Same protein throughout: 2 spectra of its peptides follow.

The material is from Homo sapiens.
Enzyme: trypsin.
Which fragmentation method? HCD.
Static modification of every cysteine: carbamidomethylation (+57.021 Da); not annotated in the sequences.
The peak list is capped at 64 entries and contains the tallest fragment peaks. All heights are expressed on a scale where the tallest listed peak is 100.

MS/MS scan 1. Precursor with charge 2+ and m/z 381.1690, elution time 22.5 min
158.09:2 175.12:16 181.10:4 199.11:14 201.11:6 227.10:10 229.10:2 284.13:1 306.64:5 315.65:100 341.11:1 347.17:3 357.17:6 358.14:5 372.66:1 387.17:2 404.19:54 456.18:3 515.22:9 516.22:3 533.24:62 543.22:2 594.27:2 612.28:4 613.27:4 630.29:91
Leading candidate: MPEGGDR (secure)
Explained peaks: 158.09 = y1-17, 175.12 = y1, 199.11 = internal PE-28, 201.11 = a2, 227.10 = internal PE, 229.10 = b2, 284.13 = internal PEG, 306.64 = y6-18^2+, 315.65 = y6^2+, 347.17 = y3, 358.14 = b3, 372.66 = precursor-17^2+, 387.17 = y4-17, 404.19 = y4, 456.18 = internal PEGGD, 515.22 = y5-18, 533.24 = y5, 612.28 = y6-18, 613.27 = y6-17, 630.29 = y6

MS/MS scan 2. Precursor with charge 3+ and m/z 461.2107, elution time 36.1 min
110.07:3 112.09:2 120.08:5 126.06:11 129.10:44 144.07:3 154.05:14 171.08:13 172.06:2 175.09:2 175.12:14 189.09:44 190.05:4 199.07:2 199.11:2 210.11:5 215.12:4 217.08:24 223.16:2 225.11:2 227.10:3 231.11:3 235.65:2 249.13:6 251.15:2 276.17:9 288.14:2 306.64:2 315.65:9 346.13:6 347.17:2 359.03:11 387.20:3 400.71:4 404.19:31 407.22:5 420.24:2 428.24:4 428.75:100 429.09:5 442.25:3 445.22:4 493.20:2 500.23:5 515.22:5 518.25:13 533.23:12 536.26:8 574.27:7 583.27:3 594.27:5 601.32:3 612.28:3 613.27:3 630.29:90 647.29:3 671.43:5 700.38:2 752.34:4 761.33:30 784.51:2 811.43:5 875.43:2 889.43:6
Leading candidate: SEQ(+0.98)FKMPEGGDR (secure)
Explained peaks: 112.09 = Imm-R-17, 120.08 = Imm-F, 175.12 = y1, 189.09 = a2, 199.07 = b2-18, 199.11 = internal PE-28, 217.08 = b2, 227.10 = internal PE, 276.17 = internal FK, 306.64 = y6-18^2+, 315.65 = y6^2+, 346.13 = b3, 347.17 = y3, 404.19 = y4, 407.22 = internal FKM, 445.22 = y8^2+, 493.20 = b4, 515.22 = y5-18, 533.23 = y5, 536.26 = internal Q(+0.98)FKM, 574.27 = y10-18^2+, 583.27 = y10^2+, 612.28 = y6-18, 630.29 = y6, 752.34 = b6, 761.33 = y7, 889.43 = y8

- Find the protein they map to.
  X antigen family member 3 (XAGE3, Q8WTP9).

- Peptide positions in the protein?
  SEQFKMPEGGDR (96-107), MPEGGDR (101-107).

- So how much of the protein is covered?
  12 of 111 residues; coverage 11%.